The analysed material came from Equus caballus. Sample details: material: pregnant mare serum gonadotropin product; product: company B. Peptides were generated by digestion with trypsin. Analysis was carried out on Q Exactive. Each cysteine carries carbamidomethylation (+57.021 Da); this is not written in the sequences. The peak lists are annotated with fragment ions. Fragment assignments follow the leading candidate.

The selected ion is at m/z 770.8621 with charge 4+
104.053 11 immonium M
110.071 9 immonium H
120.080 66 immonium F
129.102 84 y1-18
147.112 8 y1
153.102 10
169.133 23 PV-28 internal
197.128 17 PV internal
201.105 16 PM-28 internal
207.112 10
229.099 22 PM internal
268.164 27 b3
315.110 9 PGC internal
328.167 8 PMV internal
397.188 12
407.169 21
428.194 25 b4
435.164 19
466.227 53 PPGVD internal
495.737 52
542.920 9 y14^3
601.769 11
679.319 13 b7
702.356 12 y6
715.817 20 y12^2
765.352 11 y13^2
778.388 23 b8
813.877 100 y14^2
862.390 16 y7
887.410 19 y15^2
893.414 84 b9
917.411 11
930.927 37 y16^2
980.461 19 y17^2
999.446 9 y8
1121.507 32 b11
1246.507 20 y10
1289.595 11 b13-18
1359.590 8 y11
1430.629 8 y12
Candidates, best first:
1. LPGCPPGVDPMVSFPVALSCHCGPCQIK	0.95
Modified residues: only the fixed ones; Elemental formula: C133H210N36O38S5; Calculated monoisotopic mass: 3079.4210 Da; Mass error: -0.6 ppm; Intensity explained: 85%; Cleavages seen: 17 of 27; Precursor neutral mass: 3079.419 Da; Residues the ladder does not order: L1-G3, P5-G7, P10-M11, S19-C20, G23-I27